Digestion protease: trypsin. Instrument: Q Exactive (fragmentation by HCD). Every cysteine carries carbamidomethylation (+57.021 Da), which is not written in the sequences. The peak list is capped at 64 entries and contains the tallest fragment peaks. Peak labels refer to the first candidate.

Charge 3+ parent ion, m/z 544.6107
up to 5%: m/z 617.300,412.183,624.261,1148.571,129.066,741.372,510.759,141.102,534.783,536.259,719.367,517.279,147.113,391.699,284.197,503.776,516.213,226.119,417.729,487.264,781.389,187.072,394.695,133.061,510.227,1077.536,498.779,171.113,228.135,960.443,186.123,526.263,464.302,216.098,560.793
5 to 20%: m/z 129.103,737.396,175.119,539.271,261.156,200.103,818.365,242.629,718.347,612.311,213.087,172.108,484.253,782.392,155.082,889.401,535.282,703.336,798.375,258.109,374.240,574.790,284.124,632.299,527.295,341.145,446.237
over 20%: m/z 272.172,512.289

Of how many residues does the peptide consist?
Residues: 16.

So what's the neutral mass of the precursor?
Result 1630.810 Da; calc: (m/z − 1.00728) × 3.

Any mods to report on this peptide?
Negative.

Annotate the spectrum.
175.119: y1 | 226.119: int(APG) | 242.629: y4^2+ | 258.109: int(EGA) | 272.172: y2 | 284.124: int(DAP) | 341.145: int(DAPG) | 412.183: int(PGEGA) | 417.729: b8^2+ | 446.237: b9^2+ | 464.302: b4 | 484.253: y4 | 510.759: b10^2+ | 539.271: b11^2+ | 574.790: b12^2+ | 612.311: y6 | 737.396: b7 | 798.375: y8 | 1077.536: b11 | 1148.571: b12

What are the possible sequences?
KVVHSDAPGEGAPDPR
Est. probability: 99%
Alternatives: n/a